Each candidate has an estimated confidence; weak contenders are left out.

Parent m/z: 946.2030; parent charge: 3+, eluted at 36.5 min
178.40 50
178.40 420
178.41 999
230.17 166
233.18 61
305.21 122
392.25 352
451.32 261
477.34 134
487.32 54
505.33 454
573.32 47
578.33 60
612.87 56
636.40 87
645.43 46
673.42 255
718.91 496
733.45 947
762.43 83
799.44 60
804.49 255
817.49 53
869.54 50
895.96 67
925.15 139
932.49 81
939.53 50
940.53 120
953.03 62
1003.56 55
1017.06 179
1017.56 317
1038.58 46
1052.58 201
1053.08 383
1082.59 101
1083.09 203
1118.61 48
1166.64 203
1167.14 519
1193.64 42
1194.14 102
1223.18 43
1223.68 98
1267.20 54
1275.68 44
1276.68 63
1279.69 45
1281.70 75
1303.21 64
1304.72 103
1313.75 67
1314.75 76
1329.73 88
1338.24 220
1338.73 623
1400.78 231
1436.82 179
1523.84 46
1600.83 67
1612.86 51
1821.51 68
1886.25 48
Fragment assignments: tag ion = 305.21, b1 = 392.25, y1 = 451.32, a2 = 477.34, b2-H2O = 487.32, b2 = 505.33, b9++ = 612.87, y3 = 636.40, a4 = 645.43, b4 = 673.42, b11++ = 718.91, y4 = 733.45, b12++ = 762.43, y5 = 804.49, b6 = 869.54, precursor-NH3+++ = 940.53, b17++ = 953.03, b18++ = 1017.06, b18++ iso1 = 1017.56, b19++ = 1052.58, b19++ iso1 = 1053.08, y19++ = 1082.59, y19++ iso1 = 1083.09, y21++ = 1166.64, y21++ iso1 = 1167.14, b22++ = 1193.64, b22++ iso1 = 1194.14, y22++ = 1223.18, y22++ iso1 = 1223.68, y11 = 1313.75, y11 iso1 = 1314.75, y12 = 1400.78, b11 = 1436.82, b12 = 1523.84, y14 = 1612.86
Best match: (tmtpro)-SLPAPVAQRPDSPGGGLQAPGQK(tmtpro)
Match confidence: 99%
Competing matches: none
PTMs: a TMTpro tag on the N-terminus and a TMTpro tag on K23
Elemental formula: C112[13C]14H208N32[15N]4O37
Calculated monoisotopic mass: 2835.5852 Da
Precursor error: +0.7 ppm
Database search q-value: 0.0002
From protein: Intracellular hyaluronan-binding protein 4 (HABP4, Q5JVS0)
Location: 97-119
Organism: Homo sapiens
Observed mass: 2835.587 Da
Order not fixed by the main ion series: P3-A4, P5-V6, A7-R9, P10-D11, P13-L17, G21-Q22

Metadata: Derived from Homo sapiens. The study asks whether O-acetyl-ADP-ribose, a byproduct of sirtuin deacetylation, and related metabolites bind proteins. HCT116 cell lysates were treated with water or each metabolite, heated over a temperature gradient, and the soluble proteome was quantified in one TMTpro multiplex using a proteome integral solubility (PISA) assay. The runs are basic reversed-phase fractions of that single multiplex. Conditions of this sample: strain: HCT116; material: cell lysate; extract: soluble fraction after 48-58 °C heat gradient; multiplexed treatments: water control, O-acetyl-ADP-ribose, ADP-ribose, nicotinamide, NAD, AMP (1 mM each). The protein sample was treated with trypsin for digestion. Instrument: Orbitrap Fusion Lumos, HCD.